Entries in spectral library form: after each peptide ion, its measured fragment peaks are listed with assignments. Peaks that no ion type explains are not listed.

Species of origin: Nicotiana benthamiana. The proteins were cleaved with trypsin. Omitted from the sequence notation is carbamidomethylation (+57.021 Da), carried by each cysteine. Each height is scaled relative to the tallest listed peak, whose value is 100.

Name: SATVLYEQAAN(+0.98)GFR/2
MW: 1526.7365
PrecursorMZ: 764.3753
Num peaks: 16
331.20 18 a4
341.18 13 b4-H2O
359.19 18 b4
379.20 34 y3
454.27 8 b5-H2O
494.24 43 y4
565.26 8 y5
626.30 11 y11-NH3^2
635.34 23 b6
636.32 15 y6
685.34 12 y12^2
746.37 9 b7-H2O
893.41 38 y8
1016.49 19 b10-H2O
1056.48 100 y9
1169.57 25 y10
Confidence: confident, 98%